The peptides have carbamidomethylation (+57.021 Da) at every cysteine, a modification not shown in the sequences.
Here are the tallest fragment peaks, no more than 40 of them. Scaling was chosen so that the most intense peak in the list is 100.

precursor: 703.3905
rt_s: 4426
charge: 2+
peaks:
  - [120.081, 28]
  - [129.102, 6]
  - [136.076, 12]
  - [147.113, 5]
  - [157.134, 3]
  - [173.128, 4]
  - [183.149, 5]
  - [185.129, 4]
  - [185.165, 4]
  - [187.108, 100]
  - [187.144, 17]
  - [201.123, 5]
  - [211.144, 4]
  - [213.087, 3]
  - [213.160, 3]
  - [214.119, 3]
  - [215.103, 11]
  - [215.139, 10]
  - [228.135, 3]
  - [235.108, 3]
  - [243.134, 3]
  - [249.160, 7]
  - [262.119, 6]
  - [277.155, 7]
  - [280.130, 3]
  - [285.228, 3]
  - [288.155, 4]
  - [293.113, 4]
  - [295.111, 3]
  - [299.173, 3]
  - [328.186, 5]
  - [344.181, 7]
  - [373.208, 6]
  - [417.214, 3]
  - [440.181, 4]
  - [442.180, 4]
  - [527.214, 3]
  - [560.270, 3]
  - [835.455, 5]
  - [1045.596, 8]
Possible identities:
* GGVFPLEVEFLAK [favoured, 70%]
* other [outside chance, 30%]
What each peak is:
147.113 → y1
835.455 → y7
1045.596 → y9
214.119 → b3
129.102 → y1-H2O
201.123 → y2-NH3
120.081 → imm F

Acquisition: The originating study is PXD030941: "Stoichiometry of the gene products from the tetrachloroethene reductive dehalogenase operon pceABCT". Digestion was done with trypsin. Instrument for these spectra: Orbitrap Exploris 480.